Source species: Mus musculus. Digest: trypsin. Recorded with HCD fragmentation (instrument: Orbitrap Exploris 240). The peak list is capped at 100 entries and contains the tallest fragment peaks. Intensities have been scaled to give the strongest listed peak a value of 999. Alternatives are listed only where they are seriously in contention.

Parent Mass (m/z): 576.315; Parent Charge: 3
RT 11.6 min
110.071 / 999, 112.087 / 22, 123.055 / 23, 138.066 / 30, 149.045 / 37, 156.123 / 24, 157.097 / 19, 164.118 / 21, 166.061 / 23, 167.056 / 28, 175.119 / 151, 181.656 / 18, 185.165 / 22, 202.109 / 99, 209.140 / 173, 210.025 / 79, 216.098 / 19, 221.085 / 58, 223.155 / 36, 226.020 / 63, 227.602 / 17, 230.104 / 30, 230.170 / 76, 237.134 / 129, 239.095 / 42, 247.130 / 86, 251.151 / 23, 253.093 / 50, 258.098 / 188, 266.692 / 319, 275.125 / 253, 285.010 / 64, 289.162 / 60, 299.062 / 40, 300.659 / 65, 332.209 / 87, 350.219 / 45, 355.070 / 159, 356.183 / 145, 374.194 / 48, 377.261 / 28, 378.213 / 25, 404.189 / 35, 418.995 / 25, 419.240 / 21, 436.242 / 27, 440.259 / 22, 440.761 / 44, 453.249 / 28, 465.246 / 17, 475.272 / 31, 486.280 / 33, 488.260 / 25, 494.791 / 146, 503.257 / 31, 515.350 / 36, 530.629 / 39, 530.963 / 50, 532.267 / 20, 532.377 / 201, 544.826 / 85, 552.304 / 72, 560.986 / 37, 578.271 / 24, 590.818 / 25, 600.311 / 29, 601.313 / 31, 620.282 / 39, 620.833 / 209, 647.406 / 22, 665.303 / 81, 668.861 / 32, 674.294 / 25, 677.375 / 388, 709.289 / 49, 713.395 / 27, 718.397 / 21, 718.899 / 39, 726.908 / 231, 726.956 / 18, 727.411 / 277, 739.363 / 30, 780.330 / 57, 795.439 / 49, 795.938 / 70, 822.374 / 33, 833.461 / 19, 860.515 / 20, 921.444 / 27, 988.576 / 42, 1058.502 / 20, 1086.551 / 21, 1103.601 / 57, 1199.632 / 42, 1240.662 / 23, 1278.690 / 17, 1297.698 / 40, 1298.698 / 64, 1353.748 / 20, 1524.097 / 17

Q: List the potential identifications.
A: HHVLHDQNVDK(+229.16)R
ID confidence: near certain, 99%
Other contenders: none found

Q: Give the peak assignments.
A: y1 (175.12), y2 (532.38), y2(2+) (266.69), y3 (647.41), y5 (860.52), y6 (988.58), y6(2+) (494.79), y7 (1103.60), y7(2+) (552.30), y8 (1240.66), y8(2+) (620.83), y9 (1353.75), y9(2+) (677.38), y10(2+) (726.91), y11(2+) (795.44), y11(3+) (530.63), b2 (275.13), b2(2+) (138.07), b3 (374.19), b6 (739.36), y2-NH3 (515.35), y6-NH3(2+) (486.28), y9-NH3(2+) (668.86), y10-NH3(2+) (718.40), b3-H2O (356.18), a2 (247.13), internal-HV-CO (209.14), internal-LH-CO (223.16), internal-HV (237.13), internal-LH (251.15), internal-HD (253.09), internal-HVL (350.22), internal-VLHD (465.25), H immonium (110.07), R-NH3 immonium (112.09), intact tag (230.17), y11(3+) 13C (530.96), y10(2+) 13C (727.41), y11(2+) 13C (795.94)